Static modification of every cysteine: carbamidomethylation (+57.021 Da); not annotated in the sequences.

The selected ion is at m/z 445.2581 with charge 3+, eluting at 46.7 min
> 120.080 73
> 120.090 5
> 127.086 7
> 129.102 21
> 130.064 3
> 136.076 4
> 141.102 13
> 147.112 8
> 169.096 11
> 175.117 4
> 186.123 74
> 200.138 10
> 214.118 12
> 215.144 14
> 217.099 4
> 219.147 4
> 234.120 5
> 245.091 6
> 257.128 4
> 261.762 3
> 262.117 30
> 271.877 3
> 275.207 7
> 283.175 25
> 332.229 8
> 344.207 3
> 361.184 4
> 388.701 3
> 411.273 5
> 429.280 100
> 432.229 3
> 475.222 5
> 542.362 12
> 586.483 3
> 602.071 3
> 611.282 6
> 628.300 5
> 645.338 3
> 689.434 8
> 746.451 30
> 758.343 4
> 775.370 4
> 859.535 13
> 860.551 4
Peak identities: 147.112 (y1 +K); 275.207 (y2 +K); 332.229 (y3 +G); 429.280 (y4 +P); 215.144 (y4^2); 542.362 (y5 +I); 689.434 (y6 +F); 746.451 (y7 +G); 859.535 (y8 +L); 214.118 (b2 +NV); 361.184 (b3 +F); 475.222 (b4 +N); 645.338 (b6 +LG); 129.102 (y1-18); 628.300 (b6-17); 775.370 (b7-17); 186.123 (a2); 262.117 (int(FN)); 283.175 (int(PGK)); 120.080 (immonium F)
Match: NVFNLGFIPGKK
Reliability: 99%
Elemental formula: C64H100N16O15
Monoisotopic mass: 1332.7554 Da
Precursor mass error: -2.2 ppm
Intensity explained: 79%
Bond coverage: 10 of 11
From protein: Regulator of nonsense transcripts 1 (smg-2, O76512)
Protein's organism: Caenorhabditis elegans
Residues the ladder does not order: N1-V2

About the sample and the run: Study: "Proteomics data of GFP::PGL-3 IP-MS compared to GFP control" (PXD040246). Origin (species): Caenorhabditis elegans. Conditions of this sample: material: embryos; treatment: heat stress (26 °C); extract: GFP-Trap immunoprecipitation. The digestion used trypsin. The fragmentation method was HCD, and the measurements were made on Orbitrap Exploris 480.